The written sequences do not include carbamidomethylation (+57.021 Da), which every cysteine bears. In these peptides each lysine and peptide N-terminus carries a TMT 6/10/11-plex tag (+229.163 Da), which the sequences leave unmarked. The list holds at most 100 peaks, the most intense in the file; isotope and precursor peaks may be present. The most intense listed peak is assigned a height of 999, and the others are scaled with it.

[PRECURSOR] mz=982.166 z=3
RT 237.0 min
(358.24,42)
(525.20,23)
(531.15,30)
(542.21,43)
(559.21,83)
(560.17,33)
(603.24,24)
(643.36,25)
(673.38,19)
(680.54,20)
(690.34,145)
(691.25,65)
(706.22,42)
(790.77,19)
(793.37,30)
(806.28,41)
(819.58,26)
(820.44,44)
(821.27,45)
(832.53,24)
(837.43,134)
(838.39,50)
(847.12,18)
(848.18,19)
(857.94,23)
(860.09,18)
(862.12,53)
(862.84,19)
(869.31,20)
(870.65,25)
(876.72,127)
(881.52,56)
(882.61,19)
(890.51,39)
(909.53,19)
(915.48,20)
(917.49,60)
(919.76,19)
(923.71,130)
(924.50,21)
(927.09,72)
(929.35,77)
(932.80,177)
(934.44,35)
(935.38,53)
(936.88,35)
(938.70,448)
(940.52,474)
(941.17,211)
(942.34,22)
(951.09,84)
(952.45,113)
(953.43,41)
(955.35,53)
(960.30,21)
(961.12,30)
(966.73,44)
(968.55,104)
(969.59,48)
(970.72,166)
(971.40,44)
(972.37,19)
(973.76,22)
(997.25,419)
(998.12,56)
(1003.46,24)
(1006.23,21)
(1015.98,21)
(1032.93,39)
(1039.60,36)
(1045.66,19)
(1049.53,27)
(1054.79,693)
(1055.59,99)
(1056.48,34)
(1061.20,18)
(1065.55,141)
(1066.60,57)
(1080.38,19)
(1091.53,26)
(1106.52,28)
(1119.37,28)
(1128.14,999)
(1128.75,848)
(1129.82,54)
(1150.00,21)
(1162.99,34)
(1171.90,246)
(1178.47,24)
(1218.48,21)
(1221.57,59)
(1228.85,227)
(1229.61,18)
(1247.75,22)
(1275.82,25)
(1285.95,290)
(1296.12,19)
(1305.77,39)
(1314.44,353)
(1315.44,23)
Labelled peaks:
- 603.24: y(5)
- 690.34: y(6)
- 837.43: y(7)
- 952.45: y(8)
- 1065.55: y(9)
- 1221.57: y(10)
- 832.53: y(14)²⁺
- 881.52: b(6)
- 968.55: b(7)
- 997.25: b(16)²⁺
- 1054.79: b(17)²⁺
- 1128.14: b(18)²⁺
- 1171.90: b(19)²⁺
- 1228.85: b(20)²⁺
- 1285.95: b(21)²⁺
- 1314.44: b(22)²⁺
- 934.44: y(8)-H2O
- 935.38: y(8)-NH3
- 940.52: y(16)²⁺ or b(15)²⁺
- 691.25: y(6) isotope
- 838.39: y(7) isotope
- 882.61: b(6) isotope
- 953.43: y(8) isotope
- 969.59: b(7) isotope
- 1066.60: y(9) isotope
ID: APLQELSPSEEEALRLDFSNNGWL [very strong]
PTMs: only the fixed ones; Molecular formula: C128[13C]4H203N32[15N]O43; Calculated monoisotopic mass: 2943.4817 Da; Explained intensity: 53%; Protein match: 4-hydroxy-2-oxoglutarate aldolase, mitochondrial (Hoga1, A6JHA2); Position in protein: 298-321; Taxon: Rattus norvegicus; Precursor neutral mass: 2943.476 Da; Order not shown by the fragments: A1-L6, P8-E10, E11-L14, W23-L24

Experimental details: The sample was obtained from Rattus norvegicus. The sample: strain: Han Wistar (RjHan:WI); time: 12 weeks on diet; diet: CDAA and CSAA animals mixed in one TMT plex. The enzyme used for digestion was trypsin. Note that the data were acquired on Orbitrap Fusion Lumos with CID fragmentation. Fragment m/z values are accurate only to about 0.5.